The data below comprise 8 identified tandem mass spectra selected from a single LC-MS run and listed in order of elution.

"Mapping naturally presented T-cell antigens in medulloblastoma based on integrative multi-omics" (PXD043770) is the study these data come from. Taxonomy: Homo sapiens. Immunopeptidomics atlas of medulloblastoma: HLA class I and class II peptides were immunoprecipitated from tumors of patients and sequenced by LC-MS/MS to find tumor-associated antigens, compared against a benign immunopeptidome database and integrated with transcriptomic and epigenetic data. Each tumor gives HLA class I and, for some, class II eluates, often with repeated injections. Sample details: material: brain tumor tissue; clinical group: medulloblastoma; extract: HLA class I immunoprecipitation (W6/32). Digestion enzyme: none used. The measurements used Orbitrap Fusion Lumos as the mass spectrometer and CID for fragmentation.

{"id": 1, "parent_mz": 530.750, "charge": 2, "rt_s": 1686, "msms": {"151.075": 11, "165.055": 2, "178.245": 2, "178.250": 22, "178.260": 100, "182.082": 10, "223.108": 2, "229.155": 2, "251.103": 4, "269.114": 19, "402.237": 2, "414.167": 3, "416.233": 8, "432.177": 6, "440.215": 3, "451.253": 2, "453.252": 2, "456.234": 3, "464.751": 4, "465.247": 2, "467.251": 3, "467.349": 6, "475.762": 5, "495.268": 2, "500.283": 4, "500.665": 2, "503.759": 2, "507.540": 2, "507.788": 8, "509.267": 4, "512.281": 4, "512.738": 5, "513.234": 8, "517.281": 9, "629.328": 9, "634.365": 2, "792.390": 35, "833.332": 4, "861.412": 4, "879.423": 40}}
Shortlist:
#1 KVGSQEYSY	99%
Fragment ions: y1 = 182.082, y2-18 = 251.103, y2 = 269.114, y3-18 = 414.167, y3 = 432.177, b8(2+) = 440.215, b5 = 500.283, b6 = 629.328, b7 = 792.390, y7 = 833.332, b8-18 = 861.412, b8 = 879.423

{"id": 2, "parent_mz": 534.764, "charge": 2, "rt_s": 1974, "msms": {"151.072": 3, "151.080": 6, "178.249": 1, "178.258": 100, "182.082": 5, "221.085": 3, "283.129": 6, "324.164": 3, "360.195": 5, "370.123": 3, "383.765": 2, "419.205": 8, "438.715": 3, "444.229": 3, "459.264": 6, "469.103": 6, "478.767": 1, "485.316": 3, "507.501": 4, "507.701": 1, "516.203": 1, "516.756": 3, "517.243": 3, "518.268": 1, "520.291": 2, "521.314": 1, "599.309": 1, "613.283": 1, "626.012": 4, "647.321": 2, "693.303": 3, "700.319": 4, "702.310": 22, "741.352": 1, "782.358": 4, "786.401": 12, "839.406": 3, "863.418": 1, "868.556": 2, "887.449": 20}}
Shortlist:
#1 KSAPSDSLTY	90%
Fragment ions: y1 = 182.082, y2 = 283.129, b9(2+) = 444.229, y7 = 782.358, b8 = 786.401, b9 = 887.449

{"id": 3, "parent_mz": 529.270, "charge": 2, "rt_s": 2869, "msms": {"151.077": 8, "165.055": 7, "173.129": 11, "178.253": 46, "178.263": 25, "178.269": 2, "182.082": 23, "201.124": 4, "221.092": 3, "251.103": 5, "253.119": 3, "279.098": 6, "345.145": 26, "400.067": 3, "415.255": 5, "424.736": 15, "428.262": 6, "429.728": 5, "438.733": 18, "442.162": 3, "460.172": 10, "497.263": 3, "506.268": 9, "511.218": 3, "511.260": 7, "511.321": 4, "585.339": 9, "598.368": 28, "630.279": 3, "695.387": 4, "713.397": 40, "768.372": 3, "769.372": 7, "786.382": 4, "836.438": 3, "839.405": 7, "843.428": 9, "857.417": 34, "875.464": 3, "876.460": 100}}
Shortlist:
#1 SLARGLDYY	99%
Fragment ions: a2 = 173.129, y1 = 182.082, b2 = 201.124, DY-28 internal = 251.103, DY internal = 279.098, y2 = 345.145, b4 = 428.262, b8-18(2+) = 429.728, b8(2+) = 438.733, y3-18 = 442.162, y3 = 460.172, b6 = 598.368, y5 = 630.279, b7-18 = 695.387, b7 = 713.397, y6-18 = 768.372, y6 = 786.382, y7-18 = 839.405, y7 = 857.417, b8 = 876.460

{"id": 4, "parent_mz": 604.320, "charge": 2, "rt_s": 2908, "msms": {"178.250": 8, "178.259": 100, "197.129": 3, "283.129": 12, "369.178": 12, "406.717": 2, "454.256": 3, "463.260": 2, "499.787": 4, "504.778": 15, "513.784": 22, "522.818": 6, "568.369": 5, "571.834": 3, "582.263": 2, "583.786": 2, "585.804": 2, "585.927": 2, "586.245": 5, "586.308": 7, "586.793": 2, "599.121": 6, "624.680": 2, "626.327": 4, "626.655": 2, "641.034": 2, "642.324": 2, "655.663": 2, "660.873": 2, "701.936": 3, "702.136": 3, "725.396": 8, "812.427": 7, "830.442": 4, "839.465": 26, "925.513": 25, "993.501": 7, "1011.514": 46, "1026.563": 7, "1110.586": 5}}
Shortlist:
#1 PVGDTRVSLTY	99%
Fragment ions: b2 = 197.129, y2 = 283.129, b4 = 369.178, b8(2+) = 406.717, b9-18(2+) = 454.256, b9(2+) = 463.260, b10-18(2+) = 504.778, b10(2+) = 513.784, b6 = 626.327, b7 = 725.396, b8 = 812.427, y7 = 839.465, b9 = 925.513, y9-18 = 993.501, y9 = 1011.514, b10 = 1026.563, y10 = 1110.586

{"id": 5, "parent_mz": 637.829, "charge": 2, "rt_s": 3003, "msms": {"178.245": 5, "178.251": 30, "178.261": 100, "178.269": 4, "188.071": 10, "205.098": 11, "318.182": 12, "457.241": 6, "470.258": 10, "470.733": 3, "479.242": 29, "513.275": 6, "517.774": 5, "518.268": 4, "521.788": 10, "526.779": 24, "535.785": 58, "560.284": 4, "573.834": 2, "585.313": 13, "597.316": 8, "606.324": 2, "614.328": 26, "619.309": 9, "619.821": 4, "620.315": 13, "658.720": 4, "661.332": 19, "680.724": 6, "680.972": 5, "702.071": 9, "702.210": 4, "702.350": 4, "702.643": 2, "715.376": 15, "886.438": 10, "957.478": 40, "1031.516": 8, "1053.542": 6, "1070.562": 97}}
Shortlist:
#1 RSPSSVTGNALW	99%
Fragment ions: y1 = 205.098, y2 = 318.182, b10-17(2+) = 470.733, b10(2+) = 479.242, b11-18(2+) = 526.779, b11(2+) = 535.785, y5 = 560.284, b6 = 614.328, y6 = 661.332, b7 = 715.376, b9 = 886.438, b10 = 957.478, y10 = 1031.516, b11-17 = 1053.542, b11 = 1070.562

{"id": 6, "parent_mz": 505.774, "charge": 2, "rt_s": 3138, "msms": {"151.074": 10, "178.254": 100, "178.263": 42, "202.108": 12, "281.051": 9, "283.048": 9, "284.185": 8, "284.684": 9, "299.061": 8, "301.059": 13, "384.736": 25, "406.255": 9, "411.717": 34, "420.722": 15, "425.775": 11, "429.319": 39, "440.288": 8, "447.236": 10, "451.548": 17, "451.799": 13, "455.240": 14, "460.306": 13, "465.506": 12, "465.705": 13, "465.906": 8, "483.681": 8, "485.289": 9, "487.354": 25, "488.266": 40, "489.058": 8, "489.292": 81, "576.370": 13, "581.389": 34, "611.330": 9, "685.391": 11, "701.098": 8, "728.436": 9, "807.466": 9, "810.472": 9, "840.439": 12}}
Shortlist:
#1 VATQGVHLW	90%
Fragment ions: y7-18(2+) = 411.717, y7(2+) = 420.722, y8-18(2+) = 447.236, y3 = 455.240, y5 = 611.330, y7 = 840.439

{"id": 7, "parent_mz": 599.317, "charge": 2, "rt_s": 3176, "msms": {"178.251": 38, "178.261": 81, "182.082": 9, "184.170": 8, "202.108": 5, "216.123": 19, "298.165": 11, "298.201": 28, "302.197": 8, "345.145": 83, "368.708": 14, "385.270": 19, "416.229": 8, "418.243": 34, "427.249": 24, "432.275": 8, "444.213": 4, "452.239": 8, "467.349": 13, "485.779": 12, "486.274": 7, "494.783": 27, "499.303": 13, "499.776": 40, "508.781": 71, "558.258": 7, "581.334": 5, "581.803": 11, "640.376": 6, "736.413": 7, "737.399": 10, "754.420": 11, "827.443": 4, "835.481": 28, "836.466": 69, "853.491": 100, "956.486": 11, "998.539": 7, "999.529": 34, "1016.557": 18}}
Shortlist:
#1 QLERINVYY	99%
Fragment ions: y1 = 182.082, y2 = 345.145, b6-18(2+) = 368.708, b7-18(2+) = 418.243, b7(2+) = 427.249, y3 = 444.213, b8-18(2+) = 499.776, b8(2+) = 508.781, y4 = 558.258, b5 = 640.376, b6-18 = 736.413, b6-17 = 737.399, b6 = 754.420, y6 = 827.443, b7-18 = 835.481, b7-17 = 836.466, b7 = 853.491, y7 = 956.486, b8-18 = 998.539, b8-17 = 999.529, b8 = 1016.557

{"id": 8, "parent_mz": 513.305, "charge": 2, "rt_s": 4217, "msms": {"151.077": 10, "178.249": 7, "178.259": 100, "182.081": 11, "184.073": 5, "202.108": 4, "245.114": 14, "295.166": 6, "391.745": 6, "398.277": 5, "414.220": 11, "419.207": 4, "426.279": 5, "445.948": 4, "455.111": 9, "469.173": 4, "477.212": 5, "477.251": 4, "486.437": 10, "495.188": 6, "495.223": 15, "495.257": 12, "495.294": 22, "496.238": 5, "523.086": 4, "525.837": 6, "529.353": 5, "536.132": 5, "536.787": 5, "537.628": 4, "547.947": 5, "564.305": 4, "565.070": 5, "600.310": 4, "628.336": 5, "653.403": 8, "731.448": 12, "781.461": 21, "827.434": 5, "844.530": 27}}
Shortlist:
#1 KIGVFSVLY	90%
Fragment ions: y1 = 182.081, y2 = 295.166, b4 = 398.277, y5 = 628.336, b7 = 731.448, b8 = 844.530